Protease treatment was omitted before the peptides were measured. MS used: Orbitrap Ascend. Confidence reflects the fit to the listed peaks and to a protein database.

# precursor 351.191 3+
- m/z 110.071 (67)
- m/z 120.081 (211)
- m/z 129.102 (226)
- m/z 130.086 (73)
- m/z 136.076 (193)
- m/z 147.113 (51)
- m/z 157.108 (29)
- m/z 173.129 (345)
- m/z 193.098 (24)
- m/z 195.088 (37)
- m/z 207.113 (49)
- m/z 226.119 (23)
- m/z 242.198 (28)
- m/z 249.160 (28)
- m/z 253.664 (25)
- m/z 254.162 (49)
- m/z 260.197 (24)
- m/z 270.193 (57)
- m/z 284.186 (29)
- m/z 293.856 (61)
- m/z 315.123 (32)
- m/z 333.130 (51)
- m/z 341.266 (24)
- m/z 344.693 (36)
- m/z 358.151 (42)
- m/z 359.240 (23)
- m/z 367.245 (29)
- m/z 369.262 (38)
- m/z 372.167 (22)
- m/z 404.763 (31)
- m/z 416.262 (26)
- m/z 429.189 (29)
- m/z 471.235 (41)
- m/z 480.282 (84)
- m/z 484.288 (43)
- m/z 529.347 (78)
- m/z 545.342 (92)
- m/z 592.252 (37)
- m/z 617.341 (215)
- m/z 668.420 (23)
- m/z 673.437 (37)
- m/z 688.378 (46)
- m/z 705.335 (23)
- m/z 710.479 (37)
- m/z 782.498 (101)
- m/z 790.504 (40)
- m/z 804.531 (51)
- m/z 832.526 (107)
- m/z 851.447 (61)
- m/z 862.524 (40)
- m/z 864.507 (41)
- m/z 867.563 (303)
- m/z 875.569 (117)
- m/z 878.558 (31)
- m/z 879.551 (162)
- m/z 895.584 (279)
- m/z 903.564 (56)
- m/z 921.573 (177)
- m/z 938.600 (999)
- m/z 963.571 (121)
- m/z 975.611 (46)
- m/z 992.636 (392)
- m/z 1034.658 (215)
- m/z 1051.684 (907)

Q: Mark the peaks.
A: 173.129 a(2) | 129.102 y(1)-H2O | 617.341 y(5) | 136.076 imm Y | 480.282 y(4) | 130.086 y(1)-NH3 | 110.071 imm H | 851.447 y(7) | 147.113 y(1) | 688.378 y(6) | 344.693 y(6)++ | 260.197 y(2)

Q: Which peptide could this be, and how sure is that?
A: SLYAHGYLK [99%]

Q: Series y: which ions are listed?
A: y1, y2, y4, y5, y6 and y7.

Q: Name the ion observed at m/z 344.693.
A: The signal at m/z 344.693 is annotated y(6)++: the last 6 residues (AHGYLK), charge 2+.

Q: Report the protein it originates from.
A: RNA-binding protein 10 (RBM10, P98175), residues 453 to 461.